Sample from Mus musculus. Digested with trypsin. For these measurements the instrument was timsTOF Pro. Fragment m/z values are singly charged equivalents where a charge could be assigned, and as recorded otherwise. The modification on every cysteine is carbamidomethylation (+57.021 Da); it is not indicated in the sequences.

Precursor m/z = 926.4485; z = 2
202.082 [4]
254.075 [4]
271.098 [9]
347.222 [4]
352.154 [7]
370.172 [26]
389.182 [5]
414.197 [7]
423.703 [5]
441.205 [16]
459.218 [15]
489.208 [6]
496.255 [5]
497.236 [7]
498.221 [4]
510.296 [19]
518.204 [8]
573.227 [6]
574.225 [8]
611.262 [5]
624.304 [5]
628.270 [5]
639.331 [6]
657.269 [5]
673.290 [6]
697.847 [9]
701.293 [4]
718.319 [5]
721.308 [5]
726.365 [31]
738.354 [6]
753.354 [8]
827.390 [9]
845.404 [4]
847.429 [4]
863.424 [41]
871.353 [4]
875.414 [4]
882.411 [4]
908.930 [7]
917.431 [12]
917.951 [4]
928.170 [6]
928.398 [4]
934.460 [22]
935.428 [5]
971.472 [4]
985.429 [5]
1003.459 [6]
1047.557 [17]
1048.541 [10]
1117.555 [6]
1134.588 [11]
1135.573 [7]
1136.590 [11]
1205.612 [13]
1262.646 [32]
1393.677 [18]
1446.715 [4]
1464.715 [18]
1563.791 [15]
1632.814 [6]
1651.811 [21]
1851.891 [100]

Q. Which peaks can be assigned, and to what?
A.
347.222  y3 +SLK
510.296  y4 +Y
639.331  y5 +E
726.365  y6 +S
863.424  y7 +H
934.460  y8 +A
1047.557  y9 +L
1134.588  y10 +S
1205.612  y11 +A
1262.646  y12 +G
1393.677  y13 +M
1464.715  y14 +A
1563.791  y15 +V
202.082  b2 +NS
459.218  b5 +SVA
718.319  b8 +MGA
845.404  y7-H2O
1117.555  y10-NH3
1446.715  y14-H2O
1632.814  y16-H2O
370.172  b4-H2O
441.205  b5-H2O
573.227  b6-NH3
701.293  b8-NH3
971.472  b11-H2O
917.431  p-H2O²⁺
1851.891  p
389.182  int SVAM

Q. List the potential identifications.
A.
1. NSSVAMGASLAHSEYSLK (prob. 99%)

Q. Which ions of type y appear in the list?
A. y3, y4, y5, y6, y7, y8, y9, y10, y11, y12, y13, y14 and y15.